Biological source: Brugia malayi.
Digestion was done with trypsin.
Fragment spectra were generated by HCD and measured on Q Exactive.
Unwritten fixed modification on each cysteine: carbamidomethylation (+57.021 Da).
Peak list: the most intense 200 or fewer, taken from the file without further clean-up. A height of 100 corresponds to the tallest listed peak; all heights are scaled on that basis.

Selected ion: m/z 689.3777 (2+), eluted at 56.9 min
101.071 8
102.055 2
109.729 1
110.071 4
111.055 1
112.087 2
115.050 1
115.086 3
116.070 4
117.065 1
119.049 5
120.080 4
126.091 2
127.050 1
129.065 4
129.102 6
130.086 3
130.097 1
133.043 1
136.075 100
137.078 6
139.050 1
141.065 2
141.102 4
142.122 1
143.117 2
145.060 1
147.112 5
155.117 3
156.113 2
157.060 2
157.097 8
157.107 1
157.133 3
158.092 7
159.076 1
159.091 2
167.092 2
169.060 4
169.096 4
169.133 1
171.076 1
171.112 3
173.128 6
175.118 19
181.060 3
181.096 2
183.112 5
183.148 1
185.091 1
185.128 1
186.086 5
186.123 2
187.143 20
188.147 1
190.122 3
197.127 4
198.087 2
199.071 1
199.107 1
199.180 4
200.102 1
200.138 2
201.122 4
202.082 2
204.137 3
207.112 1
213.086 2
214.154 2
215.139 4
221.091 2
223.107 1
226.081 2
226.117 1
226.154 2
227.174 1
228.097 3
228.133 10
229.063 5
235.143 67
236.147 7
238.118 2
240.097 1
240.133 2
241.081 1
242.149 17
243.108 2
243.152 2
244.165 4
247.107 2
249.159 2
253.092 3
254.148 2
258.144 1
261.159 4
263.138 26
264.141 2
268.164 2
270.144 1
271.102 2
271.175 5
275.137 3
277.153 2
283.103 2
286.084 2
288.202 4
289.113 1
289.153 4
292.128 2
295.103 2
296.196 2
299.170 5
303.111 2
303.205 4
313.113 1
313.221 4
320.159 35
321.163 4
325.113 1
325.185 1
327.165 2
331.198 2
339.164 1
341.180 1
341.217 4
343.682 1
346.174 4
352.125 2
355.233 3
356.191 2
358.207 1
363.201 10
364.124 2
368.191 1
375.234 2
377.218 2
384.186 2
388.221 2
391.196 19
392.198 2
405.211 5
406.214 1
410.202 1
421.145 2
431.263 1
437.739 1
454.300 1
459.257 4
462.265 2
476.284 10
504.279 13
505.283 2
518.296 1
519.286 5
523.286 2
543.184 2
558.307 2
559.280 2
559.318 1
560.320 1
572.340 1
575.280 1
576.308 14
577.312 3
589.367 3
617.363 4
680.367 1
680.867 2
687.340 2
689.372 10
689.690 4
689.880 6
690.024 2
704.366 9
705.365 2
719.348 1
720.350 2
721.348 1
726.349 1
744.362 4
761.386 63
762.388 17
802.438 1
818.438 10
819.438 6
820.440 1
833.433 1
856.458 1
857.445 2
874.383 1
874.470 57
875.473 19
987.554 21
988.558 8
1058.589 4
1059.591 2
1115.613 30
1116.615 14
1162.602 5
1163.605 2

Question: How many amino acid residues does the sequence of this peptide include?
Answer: 14 residues.

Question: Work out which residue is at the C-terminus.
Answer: It is arginine (R).

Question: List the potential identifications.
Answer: YVGAIIGQGGSSIR (99%)

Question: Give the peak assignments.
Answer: 101.071 = immonium Q | 112.087 = immonium R-NH3 | 115.050 = internal GG | 117.065 = internal GS-CO | 127.050 = internal GS-H2O | 129.065 = internal GA | 129.102 = internal VG-CO | 136.075 = immonium Y | 137.078 = immonium Y isotope | 143.117 = internal IG-CO | 145.060 = internal GS | 157.097 = internal VG | 157.107 = y1-H2O | 157.133 = internal AI-CO | 158.092 = y1-NH3 | 171.112 = internal IG | 173.128 = internal SI-CO | 175.118 = y1 | 183.112 = internal SI-H2O | 185.128 = internal AI | 186.086 = internal GQ | 199.180 = internal II-CO | 201.122 = internal SI | 202.082 = internal GGS | 227.174 = internal II | 228.133 = internal VGA | 235.143 = a2 | 236.147 = a2 isotope | 242.149 = internal GAI | 243.108 = internal GQG | 243.152 = internal GAI isotope | 263.138 = b2 | 264.141 = b2 isotope | 271.175 = y2-NH3 | 288.202 = y2 | 289.113 = internal GGSS | 299.170 = internal IGQ | 320.159 = b3 | 321.163 = b3 isotope | 341.217 = internal VGAI | 343.682 = y7-H2O++ | 355.233 = internal GAII | 356.191 = internal IGQG | 358.207 = y3-NH3 | 363.201 = a4 | 375.234 = y3 | 391.196 = b4 | 392.198 = b4 isotope | 437.739 = y9++ | 462.265 = y4 | 476.284 = a5 | 504.279 = b5 | 505.283 = b5 isotope | 519.286 = y5 | 558.307 = y12++ | 559.280 = y6-NH3 | 576.308 = y6 | 577.312 = y6 isotope | 589.367 = a6 | 617.363 = b6 | 680.367 = prec-H2O++ | 680.867 = prec-NH3++ | 687.340 = y7-NH3 | 689.372 = prec++ | 689.880 = prec++ isotope | 704.366 = y7 | 705.365 = y7 isotope | 744.362 = y8-NH3 | 761.386 = y8 | 762.388 = y8 isotope | 802.438 = b8 | 856.458 = y9-H2O | 857.445 = y9-NH3 | 874.470 = y9 | 875.473 = y9 isotope | 987.554 = y10 | 988.558 = y10 isotope | 1058.589 = y11 | 1059.591 = y11 isotope | 1115.613 = y12 | 1116.615 = y12 isotope

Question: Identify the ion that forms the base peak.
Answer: m/z 136.075 is immonium Y: the immonium ion of tyrosine.

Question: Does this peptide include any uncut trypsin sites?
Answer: Missed sites: 0.